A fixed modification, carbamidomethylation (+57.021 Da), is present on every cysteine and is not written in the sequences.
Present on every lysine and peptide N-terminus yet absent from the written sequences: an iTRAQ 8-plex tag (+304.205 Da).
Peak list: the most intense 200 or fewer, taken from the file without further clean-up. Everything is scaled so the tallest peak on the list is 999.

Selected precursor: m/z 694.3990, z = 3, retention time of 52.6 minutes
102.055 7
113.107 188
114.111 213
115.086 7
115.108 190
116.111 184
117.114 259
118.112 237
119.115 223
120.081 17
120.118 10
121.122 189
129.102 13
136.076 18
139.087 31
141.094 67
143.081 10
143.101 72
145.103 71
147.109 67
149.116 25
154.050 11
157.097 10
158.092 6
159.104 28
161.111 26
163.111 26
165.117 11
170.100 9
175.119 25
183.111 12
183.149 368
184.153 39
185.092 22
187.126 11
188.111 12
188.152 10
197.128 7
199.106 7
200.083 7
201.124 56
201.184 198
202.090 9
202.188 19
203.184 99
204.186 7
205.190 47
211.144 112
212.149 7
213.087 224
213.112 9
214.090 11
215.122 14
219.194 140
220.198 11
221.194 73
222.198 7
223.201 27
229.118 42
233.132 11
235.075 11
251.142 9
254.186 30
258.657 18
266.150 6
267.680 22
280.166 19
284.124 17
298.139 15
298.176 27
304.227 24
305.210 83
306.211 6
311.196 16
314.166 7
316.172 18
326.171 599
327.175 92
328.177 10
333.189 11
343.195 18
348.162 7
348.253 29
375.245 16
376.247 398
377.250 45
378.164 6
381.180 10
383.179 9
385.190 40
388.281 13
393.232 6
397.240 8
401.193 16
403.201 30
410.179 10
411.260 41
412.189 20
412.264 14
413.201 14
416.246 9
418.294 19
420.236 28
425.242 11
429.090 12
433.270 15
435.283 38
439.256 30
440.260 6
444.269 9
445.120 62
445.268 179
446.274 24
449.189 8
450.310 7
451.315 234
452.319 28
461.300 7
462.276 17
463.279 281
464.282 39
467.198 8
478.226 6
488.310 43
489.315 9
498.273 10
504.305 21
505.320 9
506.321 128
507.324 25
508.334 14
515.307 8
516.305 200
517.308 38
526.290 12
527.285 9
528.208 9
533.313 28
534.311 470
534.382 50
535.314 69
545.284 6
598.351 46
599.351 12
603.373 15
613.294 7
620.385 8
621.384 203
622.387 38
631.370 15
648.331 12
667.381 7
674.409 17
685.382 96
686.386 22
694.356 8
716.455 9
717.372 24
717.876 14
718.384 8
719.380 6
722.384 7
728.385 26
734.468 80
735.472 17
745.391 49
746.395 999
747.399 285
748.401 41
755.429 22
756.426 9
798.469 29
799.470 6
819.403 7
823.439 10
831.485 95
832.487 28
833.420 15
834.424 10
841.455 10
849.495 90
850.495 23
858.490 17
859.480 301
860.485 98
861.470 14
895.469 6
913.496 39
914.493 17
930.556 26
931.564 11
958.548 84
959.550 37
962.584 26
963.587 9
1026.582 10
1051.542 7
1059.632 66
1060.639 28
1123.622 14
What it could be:
1) ASAPDLVPLDLSM(+15.99)K | 99%
Monoisotopic mass: 2080.1700 Da; Backbone bonds with an ion: 13 of 13; Residues the ladder does not order: none
Assignments: 451.32 -> y1; 598.35 -> y2; 685.38 -> y3; 343.20 -> y3 2+; 798.47 -> y4; 913.50 -> y5; 1026.58 -> y6; 1123.62 -> y7; 376.25 -> b1; 463.28 -> b2; 534.31 -> b3; 631.37 -> b4; 746.40 -> b5; 859.48 -> b6; 958.55 -> b7; 621.38 -> y3-CH4SO; 667.38 -> y3-H2O; 311.20 -> y3-CH4SO 2+; 734.47 -> y4-CH4SO; 849.50 -> y5-CH4SO; 895.47 -> y5-H2O; 962.58 -> y6-CH4SO; 1059.63 -> y7-CH4SO; 445.27 -> b2-H2O; 516.31 -> b3-H2O; 728.39 -> b5-H2O; 841.46 -> b6-H2O; 348.25 -> a1; 435.28 -> a2; 506.32 -> a3; 603.37 -> a4; 831.49 -> a6; 930.56 -> a7; 183.11 -> internal-LS-H2O; 183.15 -> internal-PL-CO; 185.09 -> internal-PD-CO; 197.13 -> internal-VP; 201.12 -> internal-LS; 211.14 -> internal-PL; 213.09 -> internal-PD; 229.12 -> internal-DL; 235.08 -> internal-SM(+15.99); 284.12 -> internal-APD; 326.17 -> internal-PDL; 348.16 -> internal-LSM(+15.99); 425.24 -> internal-PDLV; 439.26 -> internal-PLDL; 526.29 -> internal-PLDLS; 305.21 -> cleaved tag; 113.11 -> tag reporter; 114.11 -> tag reporter; 115.11 -> tag reporter; 116.11 -> tag reporter; 117.11 -> tag reporter; 118.11 -> tag reporter; 119.12 -> tag reporter; 120.12 -> tag reporter; 121.12 -> tag reporter; 184.15 -> internal-PL-CO isotope; 212.15 -> internal-PL isotope; 214.09 -> internal-PD isotope; 306.21 -> cleaved tag isotope; 327.18 -> internal-PDL isotope; 328.18 -> internal-PDL 2nd isotope; 377.25 -> b1 isotope; 440.26 -> internal-PLDL isotope; 446.27 -> b2-H2O isotope; 452.32 -> y1 isotope; 464.28 -> b2 isotope; 507.32 -> a3 isotope; 508.33 -> a3 2nd isotope; 517.31 -> b3-H2O isotope; 535.31 -> b3 isotope; 599.35 -> y2 isotope; 622.39 -> y3-CH4SO isotope; 686.39 -> y3 isotope; 735.47 -> y4-CH4SO isotope; 747.40 -> b5 isotope; 748.40 -> b5 2nd isotope; 799.47 -> y4 isotope; 832.49 -> a6 isotope; 850.50 -> y5-CH4SO isotope; 860.49 -> b6 isotope; 914.49 -> y5 isotope; 931.56 -> a7 isotope; 959.55 -> b7 isotope; 963.59 -> y6-CH4SO isotope; 1060.64 -> y7-CH4SO isotope

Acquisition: Origin (species): Rattus rattus. Conditions of this sample: material: INS-1E insulinoma cells; strain: INS-1E. Proteins were cut into peptides with trypsin. Setup: LTQ Orbitrap Velos, HCD.